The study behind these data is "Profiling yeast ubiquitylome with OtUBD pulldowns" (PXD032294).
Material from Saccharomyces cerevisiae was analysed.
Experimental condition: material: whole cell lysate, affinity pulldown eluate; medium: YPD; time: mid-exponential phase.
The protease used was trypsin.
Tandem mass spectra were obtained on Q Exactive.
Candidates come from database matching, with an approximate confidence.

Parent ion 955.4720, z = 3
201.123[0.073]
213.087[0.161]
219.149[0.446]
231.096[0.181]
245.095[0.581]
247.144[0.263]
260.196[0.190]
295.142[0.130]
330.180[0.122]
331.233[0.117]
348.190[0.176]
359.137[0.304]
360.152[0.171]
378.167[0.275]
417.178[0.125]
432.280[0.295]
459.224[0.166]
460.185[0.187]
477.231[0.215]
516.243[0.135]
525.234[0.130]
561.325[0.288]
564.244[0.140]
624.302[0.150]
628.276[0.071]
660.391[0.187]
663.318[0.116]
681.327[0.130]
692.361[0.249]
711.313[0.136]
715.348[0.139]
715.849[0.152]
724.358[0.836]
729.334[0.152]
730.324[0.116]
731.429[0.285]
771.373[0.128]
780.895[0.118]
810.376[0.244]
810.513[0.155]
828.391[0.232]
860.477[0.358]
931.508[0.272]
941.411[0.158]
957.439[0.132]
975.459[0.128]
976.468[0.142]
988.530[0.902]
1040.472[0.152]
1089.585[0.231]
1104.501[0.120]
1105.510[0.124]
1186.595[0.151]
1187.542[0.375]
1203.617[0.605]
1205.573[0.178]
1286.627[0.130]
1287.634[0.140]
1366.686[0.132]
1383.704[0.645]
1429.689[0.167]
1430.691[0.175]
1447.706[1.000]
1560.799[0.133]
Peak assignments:
| m/z | ion |
|---|---|
| 260.196 | y(2) +LK |
| 331.233 | y(3) +A |
| 432.280 | y(4) +T |
| 561.325 | y(5) +E |
| 660.391 | y(6) +V |
| 731.429 | y(7) +A |
| 860.477 | y(8) +E |
| 931.508 | y(9) +A |
| 988.530 | y(10) +G |
| 1089.585 | y(11) +T |
| 1203.617 | y(12) +N |
| 1447.706 | y(14) +PM[Oxidation] |
| 724.358 | y(14)(2+) |
| 1560.799 | y(15) +L |
| 780.895 | y(15)(2+) |
| 247.144 | b(2) +FV |
| 348.190 | b(3) +T |
| 477.231 | b(4) +E |
| 624.302 | b(5) +F |
| 771.373 | b(6) +F |
| 828.391 | b(7) +G |
| 975.459 | b(8) +F |
| 1104.501 | b(9) +E |
| 1186.595 | y(12)-17 |
| 1383.704 | y(14)-64 |
| 1429.689 | y(14)-18 |
| 1430.691 | y(14)-17 |
| 692.361 | y(14)-64(2+) |
| 715.348 | y(14)-18(2+) |
| 715.849 | y(14)-17(2+) |
| 330.180 | b(3)-18 |
| 459.224 | b(4)-18 |
| 810.376 | b(7)-18 |
| 957.439 | b(8)-18 |
| 1187.542 | b(10)-18 |
| 219.149 | a(2) |
| 201.123 | internal VT |
| 213.087 | internal TE-18 |
| 231.096 | internal TE |
| 245.095 | internal PM[Oxidation] |
| 295.142 | internal FF |
| 359.137 | internal PM[Oxidation]N |
| 360.152 | internal TEF-18 |
| 378.167 | internal TEF |
| 460.185 | internal PM[Oxidation]NT |
| 525.234 | internal TEFF |
| 976.468 | b(8) 13C |
| 1105.510 | b(9) 13C |
Sequences that fit:
1. FVTEFFGFETVLPM[Oxidation]NTGAEAVETALK 99%
Formula: C132H198N28O41S; Cleavages seen: 21 of 25; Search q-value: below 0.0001; Source protein: Ornithine aminotransferase (CAR2, P07991); Species: Saccharomyces cerevisiae; Order taken from the database: F1-V2, T10-V11, P13-M14, L25-K26